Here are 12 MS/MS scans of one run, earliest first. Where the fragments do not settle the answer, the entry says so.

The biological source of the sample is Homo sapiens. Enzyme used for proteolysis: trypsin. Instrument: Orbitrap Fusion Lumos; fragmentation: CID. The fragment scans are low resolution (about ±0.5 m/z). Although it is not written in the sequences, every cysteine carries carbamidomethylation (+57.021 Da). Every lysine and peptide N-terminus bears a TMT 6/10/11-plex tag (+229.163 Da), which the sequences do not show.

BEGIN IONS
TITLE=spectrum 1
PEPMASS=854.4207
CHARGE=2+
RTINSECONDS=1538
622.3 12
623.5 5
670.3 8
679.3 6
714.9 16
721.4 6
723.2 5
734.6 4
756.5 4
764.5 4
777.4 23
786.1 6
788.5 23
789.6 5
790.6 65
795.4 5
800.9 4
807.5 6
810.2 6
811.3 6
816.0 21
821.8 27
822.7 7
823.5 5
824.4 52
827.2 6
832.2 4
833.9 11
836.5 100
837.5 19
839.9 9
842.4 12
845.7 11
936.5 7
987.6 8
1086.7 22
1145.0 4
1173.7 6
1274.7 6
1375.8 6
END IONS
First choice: QQSAQSQVSTTAEN [85%]
Calculated mass: 1706.8274 Da | Precursor error: -0.3 ppm | Protein's organism: Homo sapiens | Termini: one end was not made by the enzyme
Annotation:
622.3	y6
623.5	y6 isotope
721.4	y7
842.4	b6-NH3
845.7	prec-H2O++
936.5	y9
987.6	b7
1086.7	b8
1173.7	b9
1274.7	b10
1375.8	b11

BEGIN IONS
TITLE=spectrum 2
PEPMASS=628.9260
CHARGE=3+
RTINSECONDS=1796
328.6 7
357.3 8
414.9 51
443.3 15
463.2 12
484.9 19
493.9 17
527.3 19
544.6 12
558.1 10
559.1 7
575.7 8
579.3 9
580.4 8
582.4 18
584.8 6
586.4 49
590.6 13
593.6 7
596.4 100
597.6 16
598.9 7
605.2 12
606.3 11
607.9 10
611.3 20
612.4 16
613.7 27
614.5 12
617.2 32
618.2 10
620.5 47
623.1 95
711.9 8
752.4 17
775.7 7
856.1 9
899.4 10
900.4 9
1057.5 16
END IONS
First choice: CHEGN[+0.9840]GTFECGACR [98%]
Calculated mass: 1883.7552 Da | Precursor error: +0.5 ppm | Protein's organism: Homo sapiens
Annotation:
328.6	b3++
357.3	b4++
414.9	b5++
443.3	b6++
463.2	y4
484.9	b7-H2O++
493.9	b7++
527.3	b2
586.4	y10++
605.2	y5-H2O
711.9	b10++
752.4	y6
775.7	b12++
856.1	b13++
899.4	y7
1057.5	y9

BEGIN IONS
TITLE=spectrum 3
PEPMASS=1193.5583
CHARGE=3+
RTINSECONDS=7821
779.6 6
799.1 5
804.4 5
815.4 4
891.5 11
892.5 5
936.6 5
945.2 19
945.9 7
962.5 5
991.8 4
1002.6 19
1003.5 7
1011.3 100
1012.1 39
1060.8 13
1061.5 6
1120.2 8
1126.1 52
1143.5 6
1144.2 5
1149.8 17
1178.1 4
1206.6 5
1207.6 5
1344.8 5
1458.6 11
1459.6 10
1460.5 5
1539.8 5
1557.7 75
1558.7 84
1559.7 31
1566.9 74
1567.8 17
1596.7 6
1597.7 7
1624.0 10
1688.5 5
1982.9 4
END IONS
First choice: APLATGEDDDDEVPDLVEN[+0.9840]FDEASKNEAN [35%] or APLATGEDDDDEVPDLVENFDEASKNEAN via the M+1 peak [35%]
The extra dalton could be deamidation or an isotope peak.
Annotation under the best match:
804.4	y5
891.5	y6
892.5	y6 isotope
962.5	y7
1002.6	y16-H2O++
1011.3	y16++
1060.8	y17++
1178.1	b20-H2O++
1206.6	y9
1207.6	y9 isotope
1344.8	b23++
1458.6	b12
1459.6	b12 isotope
1539.8	b13-H2O
1557.7	b13
1566.9	b25++
1597.7	y12
1624.0	b26++
1688.5	b27++

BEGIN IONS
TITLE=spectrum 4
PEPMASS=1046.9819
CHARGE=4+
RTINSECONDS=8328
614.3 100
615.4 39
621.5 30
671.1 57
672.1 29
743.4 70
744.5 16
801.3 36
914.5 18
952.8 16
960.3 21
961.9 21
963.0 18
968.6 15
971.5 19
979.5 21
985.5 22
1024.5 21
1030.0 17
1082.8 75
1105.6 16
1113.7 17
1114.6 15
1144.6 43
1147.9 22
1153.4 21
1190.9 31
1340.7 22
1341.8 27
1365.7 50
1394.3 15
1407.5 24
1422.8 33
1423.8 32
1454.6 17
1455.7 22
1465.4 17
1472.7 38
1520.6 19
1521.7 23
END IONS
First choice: EELAELAQQVNPEEIQLGEDEDEDEMDLEPNEVR via the M+1 peak [70%] or EELAELAQQVN[+0.9840]PEEIQLGEDEDEDEMDLEPNEVR [10%]
The extra dalton could be deamidation or an isotope peak.
Annotation under the best match:
614.3	y5
615.4	y5 isotope
621.5	b9++
671.1	b10++
743.4	y6
744.5	y6 isotope
801.3	b5
914.5	b6
971.5	y8
985.5	b7
1082.8	b17++
1340.7	b10
1365.7	y23++
1422.8	y24++
1454.6	b11

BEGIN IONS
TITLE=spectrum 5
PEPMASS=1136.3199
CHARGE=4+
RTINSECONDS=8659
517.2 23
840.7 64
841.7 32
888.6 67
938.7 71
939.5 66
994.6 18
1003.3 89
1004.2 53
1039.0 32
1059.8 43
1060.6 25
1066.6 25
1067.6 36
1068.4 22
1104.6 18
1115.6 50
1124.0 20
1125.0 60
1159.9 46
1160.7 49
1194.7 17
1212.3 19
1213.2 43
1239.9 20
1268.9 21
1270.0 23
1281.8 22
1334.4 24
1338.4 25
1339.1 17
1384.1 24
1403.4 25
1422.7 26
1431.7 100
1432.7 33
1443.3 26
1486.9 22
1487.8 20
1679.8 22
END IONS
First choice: VSTPPELLQEDQLGEDELAELETPMEAAELDEQREK via the M+2 peak [75%] or VSTPPELLQEDQLGEDELAELETPMEAAELDEQ[+0.9840]REK via the M+1 peak [10%]
The extra dalton could be deamidation or an isotope peak.
Protein's organism: Homo sapiens
Annotation under the best match:
517.2	b3 or y6++
840.7	b13++ or b6
938.7	y14++
1003.3	y15++
1059.8	y16++
1066.6	b8
1124.0	y17++
1159.9	y18++
1194.7	b9
1212.3	b20++
1268.9	b21++
1338.4	y21++
1384.1	b23++
1679.8	b13

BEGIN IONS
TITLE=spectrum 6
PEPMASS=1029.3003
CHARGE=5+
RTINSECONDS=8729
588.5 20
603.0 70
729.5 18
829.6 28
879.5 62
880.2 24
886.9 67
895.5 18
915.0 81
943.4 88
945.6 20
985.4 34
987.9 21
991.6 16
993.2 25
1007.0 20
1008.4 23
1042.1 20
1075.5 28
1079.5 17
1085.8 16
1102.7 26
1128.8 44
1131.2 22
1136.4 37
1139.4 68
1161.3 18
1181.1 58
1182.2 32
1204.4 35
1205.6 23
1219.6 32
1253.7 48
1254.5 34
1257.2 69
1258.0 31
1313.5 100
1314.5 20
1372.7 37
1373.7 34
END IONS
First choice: YWPTEPGEYAVHVICDDEDIRDSPFIAHILPAPPDCFPDK via the M+2 peak [90%]
Calculated mass: 5139.4829 Da | Protein's organism: Homo sapiens
Annotation:
588.5	y3
603.0	y8++
879.5	y21+++
880.2	b13++
895.5	y5
1161.3	y28+++
1204.4	y8
1205.6	y8 isotope
1219.6	b29+++
1253.7	b19++
1257.2	b30+++
1372.7	y10
1373.7	y10 isotope

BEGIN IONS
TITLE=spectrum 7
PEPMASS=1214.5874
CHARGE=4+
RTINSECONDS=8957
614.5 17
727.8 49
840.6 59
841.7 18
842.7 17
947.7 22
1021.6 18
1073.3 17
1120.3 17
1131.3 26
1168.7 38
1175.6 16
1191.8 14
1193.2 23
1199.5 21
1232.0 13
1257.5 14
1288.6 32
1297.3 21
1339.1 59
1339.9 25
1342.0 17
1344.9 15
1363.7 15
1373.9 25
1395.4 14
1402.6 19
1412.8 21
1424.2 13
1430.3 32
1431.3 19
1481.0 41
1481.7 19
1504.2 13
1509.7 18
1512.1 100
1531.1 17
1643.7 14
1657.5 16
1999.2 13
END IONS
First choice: VTLALIPLWDMCNHTNGLITTGYN[+0.9840]LEDDRCECVALQDFR via the M+1 peak [35%] or VTLALIPLWDMCNHTNGLITTGYNLEDDRCECVALQDFR via the M+2 peak [20%] or VTLALIPLWDMCNHTN[+0.9840]GLITTGYNLEDDRCECVALQDFR via the M+1 peak [15%] or VTLALIPLWDMCNHTNGLITTGYNLEDDRCECVALQ[+0.9840]DFR via the M+1 peak [15%]
The extra dalton could be deamidation or an isotope peak.
Protein's organism: Homo sapiens
Annotation under the best match:
614.5	b4
727.8	b5 or y11++
840.6	b6
841.7	b6 isotope
947.7	b14++
1131.3	y18++ or b18-H2O++
1168.7	y29+++
1232.0	y20++
1288.6	y21++
1339.1	y33+++
1344.9	y22++
1373.9	y23++
1481.0	y25++
1509.7	y38+++
1512.1	b37+++
1643.7	b27++

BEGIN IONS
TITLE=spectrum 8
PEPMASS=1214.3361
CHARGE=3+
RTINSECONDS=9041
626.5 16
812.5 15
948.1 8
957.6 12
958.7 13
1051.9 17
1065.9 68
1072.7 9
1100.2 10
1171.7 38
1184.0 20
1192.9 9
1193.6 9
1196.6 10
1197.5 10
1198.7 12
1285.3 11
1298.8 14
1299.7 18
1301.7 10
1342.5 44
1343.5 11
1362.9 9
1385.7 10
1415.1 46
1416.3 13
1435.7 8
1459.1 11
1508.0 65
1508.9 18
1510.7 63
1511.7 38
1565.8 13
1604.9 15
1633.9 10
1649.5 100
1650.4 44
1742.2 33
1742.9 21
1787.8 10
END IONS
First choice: LPADVSPINYSLCLKPDLLDFTFEGK via the M+1 peak [85%] or LPADVSPIN[+0.9840]YSLCLKPDLLDFTFEGK [5%]
The extra dalton could be deamidation or an isotope peak.
Calculated mass: 3638.9878 Da | Protein's organism: Homo sapiens
Annotation under the best match:
626.5	b4
812.5	b6
957.6	y6
1065.9	b15++
1072.7	y7
1100.2	y25+++
1298.8	y9
1299.7	b10
1342.5	b20++
1415.1	y20++
1508.0	y22++
1510.7	y11
1511.7	y11 isotope
1565.8	y23++
1649.5	y25++

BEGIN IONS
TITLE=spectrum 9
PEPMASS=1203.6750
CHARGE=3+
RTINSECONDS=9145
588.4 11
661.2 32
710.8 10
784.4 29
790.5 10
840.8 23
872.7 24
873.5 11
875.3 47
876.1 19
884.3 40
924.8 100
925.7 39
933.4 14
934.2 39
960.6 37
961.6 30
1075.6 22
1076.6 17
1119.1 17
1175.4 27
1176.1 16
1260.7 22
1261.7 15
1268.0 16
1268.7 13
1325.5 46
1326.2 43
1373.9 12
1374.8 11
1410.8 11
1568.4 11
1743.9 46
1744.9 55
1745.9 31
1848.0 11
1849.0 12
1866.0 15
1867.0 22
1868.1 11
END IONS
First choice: GLYGIKDDVFLSVPCILGQN[+0.9840]GISDLVK [90%]
Calculated mass: 3608.0144 Da | Precursor error: -3.1 ppm | Protein's organism: Homo sapiens
Annotation:
588.4	y3
661.2	b8++
710.8	b9++
784.4	b10++
790.5	y5
840.8	b11++
872.7	y14++
884.3	b12++
924.8	b13-H2O++
933.4	b13++
960.6	y7
1075.6	y8
1076.6	y8 isotope
1119.1	b16++
1175.4	b17++
1260.7	y10
1261.7	y10 isotope
1268.0	b19++
1325.5	b20++
1373.9	y11
1374.8	y11 isotope
1743.9	y14
1744.9	y14 isotope
1848.0	b13-H2O
1849.0	b13-H2O isotope
1866.0	b13
1867.0	b13 isotope

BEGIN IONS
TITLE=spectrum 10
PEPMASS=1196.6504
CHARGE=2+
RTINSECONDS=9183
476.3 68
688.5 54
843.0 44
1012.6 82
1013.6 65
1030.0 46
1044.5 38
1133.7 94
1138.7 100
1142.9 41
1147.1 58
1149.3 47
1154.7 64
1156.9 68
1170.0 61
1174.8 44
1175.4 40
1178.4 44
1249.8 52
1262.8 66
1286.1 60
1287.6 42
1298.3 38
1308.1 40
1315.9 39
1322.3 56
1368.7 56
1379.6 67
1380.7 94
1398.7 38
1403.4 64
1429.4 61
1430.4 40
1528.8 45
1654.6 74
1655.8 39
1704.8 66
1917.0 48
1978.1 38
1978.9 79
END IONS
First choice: LAPILCDGTATFVDLVPGFR via the M+1 peak [80%]
Annotation:
476.3	y4
688.5	y6
1012.6	b7
1013.6	b7 isotope
1379.6	y13
1654.6	y15
1978.1	y18

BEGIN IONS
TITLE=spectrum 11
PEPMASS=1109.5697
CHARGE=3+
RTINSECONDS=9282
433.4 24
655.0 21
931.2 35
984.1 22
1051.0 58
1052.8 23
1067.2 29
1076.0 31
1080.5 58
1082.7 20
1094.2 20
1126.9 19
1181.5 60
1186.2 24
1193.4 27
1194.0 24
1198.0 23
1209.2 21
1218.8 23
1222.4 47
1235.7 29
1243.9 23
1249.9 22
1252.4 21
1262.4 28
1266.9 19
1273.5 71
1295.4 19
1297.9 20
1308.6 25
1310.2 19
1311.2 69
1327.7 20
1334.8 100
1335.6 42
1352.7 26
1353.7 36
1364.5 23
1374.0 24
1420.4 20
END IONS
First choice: DAAHLVNQDDPNVLEIWNLVFIQYN[+0.9840]R [30%] or DAAHLVNQDDPNVLEIWN[+0.9840]LVFIQYNR [20%] or DAAHLVNQDDPNVLEIWNLVFIQ[+0.9840]YNR [15%]
These differ only in where the modification sits.
Annotation under the best match:
655.0	b10++
931.2	b15++
1080.5	b17++
1194.0	b19++
1243.9	b20++
1308.6	b10
1353.7	y10
1374.0	b22++

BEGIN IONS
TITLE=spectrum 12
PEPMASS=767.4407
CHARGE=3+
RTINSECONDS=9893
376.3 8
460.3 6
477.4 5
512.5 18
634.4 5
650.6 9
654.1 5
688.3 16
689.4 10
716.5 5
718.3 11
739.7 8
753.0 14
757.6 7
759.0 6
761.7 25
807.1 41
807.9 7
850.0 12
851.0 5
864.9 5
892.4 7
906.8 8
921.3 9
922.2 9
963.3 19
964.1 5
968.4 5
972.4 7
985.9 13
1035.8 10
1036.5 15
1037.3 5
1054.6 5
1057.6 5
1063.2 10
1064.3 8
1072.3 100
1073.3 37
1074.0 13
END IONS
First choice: TELDSFLIEITANILK plus a sodium ion in place of a proton (+21.982 Da), site not determined [90%]
Protein's organism: Homo sapiens
Annotation:
376.3	y1
460.3	b2
650.6	b9++
688.3	b4
716.5	y4
761.7	prec-H2O+++
807.1	y12++
850.0	b13++
906.8	b14++
921.3	y14++
963.3	b15++
985.9	y15++